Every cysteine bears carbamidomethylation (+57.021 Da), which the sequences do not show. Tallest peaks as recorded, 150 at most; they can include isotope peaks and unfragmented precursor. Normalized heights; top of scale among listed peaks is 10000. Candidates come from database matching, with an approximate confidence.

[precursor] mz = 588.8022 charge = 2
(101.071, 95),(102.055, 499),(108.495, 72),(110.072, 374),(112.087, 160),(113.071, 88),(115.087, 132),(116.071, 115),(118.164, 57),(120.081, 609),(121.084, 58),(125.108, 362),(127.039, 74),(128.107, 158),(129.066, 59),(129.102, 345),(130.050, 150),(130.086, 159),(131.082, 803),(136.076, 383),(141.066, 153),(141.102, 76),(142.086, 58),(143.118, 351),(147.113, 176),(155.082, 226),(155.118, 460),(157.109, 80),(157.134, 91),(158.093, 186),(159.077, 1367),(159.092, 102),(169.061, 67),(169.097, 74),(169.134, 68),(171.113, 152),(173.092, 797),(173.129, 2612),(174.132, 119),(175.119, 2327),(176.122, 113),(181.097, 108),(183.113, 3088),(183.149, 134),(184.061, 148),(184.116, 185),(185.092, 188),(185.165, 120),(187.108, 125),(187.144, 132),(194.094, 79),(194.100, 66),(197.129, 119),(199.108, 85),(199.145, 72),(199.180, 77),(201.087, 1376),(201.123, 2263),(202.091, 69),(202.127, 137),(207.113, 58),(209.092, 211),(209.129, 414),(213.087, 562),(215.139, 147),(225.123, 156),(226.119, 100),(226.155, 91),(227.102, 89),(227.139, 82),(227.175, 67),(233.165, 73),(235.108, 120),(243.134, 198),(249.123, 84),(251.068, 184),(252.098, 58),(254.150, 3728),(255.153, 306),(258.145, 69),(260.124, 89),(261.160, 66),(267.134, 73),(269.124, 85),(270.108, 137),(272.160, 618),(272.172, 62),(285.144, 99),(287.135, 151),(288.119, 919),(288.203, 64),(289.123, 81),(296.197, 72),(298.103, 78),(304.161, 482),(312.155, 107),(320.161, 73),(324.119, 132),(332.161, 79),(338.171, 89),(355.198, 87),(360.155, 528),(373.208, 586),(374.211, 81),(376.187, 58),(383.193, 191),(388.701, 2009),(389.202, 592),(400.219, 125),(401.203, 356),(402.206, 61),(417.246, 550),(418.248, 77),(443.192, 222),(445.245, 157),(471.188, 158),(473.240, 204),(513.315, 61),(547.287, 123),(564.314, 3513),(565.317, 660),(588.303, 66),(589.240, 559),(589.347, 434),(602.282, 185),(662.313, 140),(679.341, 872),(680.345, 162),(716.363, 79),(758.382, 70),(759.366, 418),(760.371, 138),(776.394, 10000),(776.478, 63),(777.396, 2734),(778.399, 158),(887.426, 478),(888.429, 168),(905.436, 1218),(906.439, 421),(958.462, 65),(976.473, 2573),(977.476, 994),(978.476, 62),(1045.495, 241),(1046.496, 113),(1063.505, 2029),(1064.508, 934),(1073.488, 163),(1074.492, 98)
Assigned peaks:
* 175.119 = y1 +R
* 304.161 = y2 +E
* 417.246 = y3 +L
* 564.314 = y4 +F
* 679.341 = y5 +D
* 776.394 = y6 +P
* 388.701 = y6^2
* 905.436 = y7 +E
* 976.473 = y8 +A
* 1063.505 = y9 +S
* 201.123 = b2 +LS
* 272.160 = b3 +A
* 401.203 = b4 +E
* 157.109 = y1-H2O
* 158.093 = y1-NH3
* 287.135 = y2-NH3
* 400.219 = y3-NH3
* 547.287 = y4-NH3
* 662.313 = y5-NH3
* 758.382 = y6-H2O
* 759.366 = y6-NH3
* 887.426 = y7-H2O
* 958.462 = y8-H2O
* 1045.495 = y9-H2O
* 183.113 = b2-H2O
* 254.150 = b3-H2O
* 383.193 = b4-H2O
* 173.129 = a2
* 373.208 = a4
* 131.082 = internal-SA-CO
* 141.066 = internal-SA-H2O
* 159.077 = internal-SA
* 173.092 = internal-AE-CO
* 185.092 = internal-PD-CO
* 199.108 = internal-EP-CO
* 201.087 = internal-AE
* 209.092 = internal-EP-H2O
* 213.087 = internal-PD
* 215.139 = internal-LE-CO
* 225.123 = internal-LE-H2O
* 227.102 = internal-EP
* 233.165 = internal-FL-CO
* 243.134 = internal-LE
* 261.160 = internal-FL
* 270.108 = internal-SAE-H2O
* 288.119 = internal-SAE
* 360.155 = internal-PDF
* 376.187 = internal-DFL
* 473.240 = internal-PDFL
* 602.282 = internal-PDFLE
* 102.055 = immonium E
* 112.087 = immonium R-NH3
* 120.081 = immonium F
* 121.084 = immonium F 13C
* 174.132 = a2 13C
* 176.122 = y1 13C
* 184.116 = b2-H2O 13C
* 202.091 = internal-AE 13C
* 202.127 = b2 13C
* 255.153 = b3-H2O 13C
* 289.123 = internal-SAE 13C
* 374.211 = a4 13C
* 389.202 = y6^2 13C
* 402.206 = b4 13C
* 418.248 = y3 13C
* 565.317 = y4 13C
* 680.345 = y5 13C
* 760.371 = y6-NH3 13C
* 777.396 = y6 13C
* 778.399 = y6 13C2
* 888.429 = y7-H2O 13C
* 906.439 = y7 13C
* 977.476 = y8 13C
* 978.476 = y8 13C2
* 1046.496 = y9-H2O 13C
* 1064.508 = y9 13C
Putative peptide: LSAEPDFLER
Confidence: 99%
Modifications: none; Formula: C52H81N13O18; Monoisotopic mass: 1175.5823 Da; Mass error: +6.4 ppm; Backbone bonds with an ion: 9 of 9; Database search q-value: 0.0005; Observed mass: 1175.590 Da; Residues whose order the peaks leave open: none

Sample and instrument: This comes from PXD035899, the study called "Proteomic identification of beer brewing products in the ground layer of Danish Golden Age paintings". Canvas samples extracted in GuHCl/TCEP/CAA/Tris at 80°C, LysC then trypsin digestion, C18 stage-tip cleanup; nanoLC C18 77 min gradient, DDA on Q Exactive HF (pilot top12, main top10) or Q Exactive HF-X. Experimental condition: material: painting ground layer (canvas). The protease used was trypsin. The mass spectrometer used was Q Exactive HF, with HCD as the fragmentation method.